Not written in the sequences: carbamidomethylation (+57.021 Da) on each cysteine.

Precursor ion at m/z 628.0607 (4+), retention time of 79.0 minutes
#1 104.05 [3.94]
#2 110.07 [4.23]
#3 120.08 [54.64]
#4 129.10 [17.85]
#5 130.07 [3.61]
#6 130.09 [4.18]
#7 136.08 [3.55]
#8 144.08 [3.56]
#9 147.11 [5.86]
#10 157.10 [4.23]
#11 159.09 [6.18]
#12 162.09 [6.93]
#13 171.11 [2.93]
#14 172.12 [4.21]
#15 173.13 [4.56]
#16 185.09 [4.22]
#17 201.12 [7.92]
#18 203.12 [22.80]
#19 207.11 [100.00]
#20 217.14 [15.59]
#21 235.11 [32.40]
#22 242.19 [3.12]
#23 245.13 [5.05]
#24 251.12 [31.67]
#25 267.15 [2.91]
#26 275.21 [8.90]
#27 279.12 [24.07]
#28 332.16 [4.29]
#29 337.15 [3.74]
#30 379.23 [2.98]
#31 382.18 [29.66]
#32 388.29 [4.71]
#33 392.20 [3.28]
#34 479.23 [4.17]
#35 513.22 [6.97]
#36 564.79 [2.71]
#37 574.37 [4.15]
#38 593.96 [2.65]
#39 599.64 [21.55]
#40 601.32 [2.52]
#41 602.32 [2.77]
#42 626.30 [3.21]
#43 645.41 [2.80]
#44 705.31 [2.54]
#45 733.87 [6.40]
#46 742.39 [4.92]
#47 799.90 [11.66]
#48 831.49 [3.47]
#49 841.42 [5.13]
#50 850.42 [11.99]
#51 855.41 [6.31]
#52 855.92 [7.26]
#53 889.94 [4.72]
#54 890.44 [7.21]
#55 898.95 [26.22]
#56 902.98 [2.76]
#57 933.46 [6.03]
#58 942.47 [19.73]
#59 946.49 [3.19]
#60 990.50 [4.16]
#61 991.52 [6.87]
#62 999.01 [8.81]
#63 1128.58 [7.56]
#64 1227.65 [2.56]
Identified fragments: 104.05 is immonium M, 110.07 is immonium H, 120.08 is immonium F, 129.10 is y1-H2O, 130.09 is y1-NH3, 147.11 is y1, 157.10 is internal SP-CO, 159.09 is immonium W, 173.13 is internal IS-CO, 185.09 is internal SP, 201.12 is internal IS, 207.11 is a2, 217.14 is internal MI-CO, 235.11 is b2, 242.19 is internal LK, 245.13 is internal MI, 251.12 is internal FM-CO, 275.21 is y2, 279.12 is internal FM, 332.16 is internal MIS, 382.18 is b3, 388.29 is y3, 392.20 is internal FMI, 479.23 is internal FMIS, 513.22 is b4, 564.79 is y8^2, 574.37 is y4, 599.64 is y14^3, 626.30 is b5, 645.41 is y5, 733.87 is y11-NH3^2, 742.39 is y11^2, 799.90 is y12^2, 831.49 is y6, 841.42 is y13-H2O^2, 850.42 is y13^2, 889.94 is y14-H2O^2, 890.44 is y14-NH3^2, 898.95 is y14^2, 933.46 is y15-H2O^2, 942.47 is y15^2, 990.50 is y16-NH3^2, 991.52 is y7, 999.01 is y16^2, 1128.58 is y8, 1227.65 is y9
Proposed sequence: SFFMISPTDQQVHCWAWLKK
Confidence in the match: 0.99
Mods: only the fixed ones
Elemental formula: C117H169N29O29S2
Monoisotopic mass: 2508.2082 Da
Backbone bonds with an ion: 17 of 19
Species: Homo sapiens
Observed mass: 2508.214 Da
Order not shown by the fragments: S1-F2

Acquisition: The sample comes from Homo sapiens. Sample conditions: extract: whole proteome; method: triplex SILAC (light/medium/heavy), basic reversed-phase fractionation, Q Exactive; silac mix: light DMSO, medium lenalidomide 1 uM, heavy lenalidomide 10 uM; fraction: 09. Digestion was done with trypsin. Fragmentation was carried out by HCD.